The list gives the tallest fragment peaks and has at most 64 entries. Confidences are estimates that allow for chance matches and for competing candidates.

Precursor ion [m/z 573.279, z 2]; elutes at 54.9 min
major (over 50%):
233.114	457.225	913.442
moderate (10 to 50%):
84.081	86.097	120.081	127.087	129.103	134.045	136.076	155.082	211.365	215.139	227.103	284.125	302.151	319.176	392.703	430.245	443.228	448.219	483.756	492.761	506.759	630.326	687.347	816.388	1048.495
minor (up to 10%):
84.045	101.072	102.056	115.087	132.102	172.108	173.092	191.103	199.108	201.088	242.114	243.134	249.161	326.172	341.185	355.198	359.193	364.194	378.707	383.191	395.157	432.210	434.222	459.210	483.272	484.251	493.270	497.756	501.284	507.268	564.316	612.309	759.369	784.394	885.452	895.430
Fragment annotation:
y1: 134.045
y2: 233.114
y4: 459.210
y10: 1048.495
b2: 155.082
b3: 302.151
b4: 430.245
b5: 501.284
b6: 630.326
b7: 687.347
b8: 784.394
b8++: 392.703
b9: 913.442
b9++: 457.225
b10++: 506.759
b5-H2O: 483.272
b5-NH3: 484.251
b6-H2O: 612.309
b9-H2O: 895.430
b9-H2O++: 448.219
b10-H2O++: 497.756
a2: 127.087
a9: 885.452
AE-CO internal: 173.092
PE-CO internal: 199.108
AE internal: 201.088
PE internal: 227.103
EGP internal: 284.125
PEV internal: 326.172
GPEV internal: 383.191
immonium E-H2O: 84.045
immonium K-NH3: 84.081
immonium E: 102.056
immonium F: 120.081
Possible identities: {"PGFKAEGPEVD": "99%"}
PTMs: none
Molecular formula: C51H76N12O18
Monoisotopic mass: 1144.5401 Da
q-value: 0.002
Stretches of unproven order: none

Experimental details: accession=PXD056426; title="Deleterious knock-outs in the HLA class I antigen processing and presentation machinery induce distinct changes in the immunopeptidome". Sample from Homo sapiens. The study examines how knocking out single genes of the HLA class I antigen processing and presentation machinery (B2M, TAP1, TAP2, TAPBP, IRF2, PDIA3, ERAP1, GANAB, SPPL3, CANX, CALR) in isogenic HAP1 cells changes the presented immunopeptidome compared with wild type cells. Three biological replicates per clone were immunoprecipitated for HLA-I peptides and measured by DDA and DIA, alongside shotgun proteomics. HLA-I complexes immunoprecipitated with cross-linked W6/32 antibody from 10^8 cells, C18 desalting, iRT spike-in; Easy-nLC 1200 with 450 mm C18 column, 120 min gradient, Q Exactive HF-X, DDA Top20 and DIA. Conditions of this sample: strain: HAP1; material: cultured cells; extract: HLA class I immunopeptides (W6/32 immunoprecipitation). These peptides were analyzed without prior protease digestion. Fragmentation | HCD.